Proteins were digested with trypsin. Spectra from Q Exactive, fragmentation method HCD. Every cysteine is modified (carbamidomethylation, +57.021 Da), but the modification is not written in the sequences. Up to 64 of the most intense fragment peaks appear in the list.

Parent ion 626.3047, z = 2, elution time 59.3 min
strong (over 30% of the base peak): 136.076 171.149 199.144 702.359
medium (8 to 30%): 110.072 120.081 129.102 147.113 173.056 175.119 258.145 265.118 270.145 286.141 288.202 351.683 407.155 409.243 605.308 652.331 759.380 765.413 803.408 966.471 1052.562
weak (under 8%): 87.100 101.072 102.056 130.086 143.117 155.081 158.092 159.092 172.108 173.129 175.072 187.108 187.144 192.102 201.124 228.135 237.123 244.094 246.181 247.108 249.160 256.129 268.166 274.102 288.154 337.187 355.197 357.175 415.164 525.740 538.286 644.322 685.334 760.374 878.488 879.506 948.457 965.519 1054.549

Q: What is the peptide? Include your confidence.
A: EGVYTPGMELR
Probability: 0.99

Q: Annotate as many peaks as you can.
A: a(1)+ at 102.056, imm Y at 136.076, y(1)-NH3+ at 158.092, y(1)+ at 175.119, int TPG at 256.129, a(3)+ at 258.145, b(3)+ at 286.141, y(2)+ at 288.202, y(6)++ at 351.683, int PGME at 415.164, y(5)+ at 605.308, y(6)-NH3+ at 685.334, y(6)+ at 702.359, y(7)+ at 803.408, y(8)-H2O+ at 948.457, y(8)+ at 966.471

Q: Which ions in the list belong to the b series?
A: b3.

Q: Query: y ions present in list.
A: y1, y2, y5, y6, y7 and y8.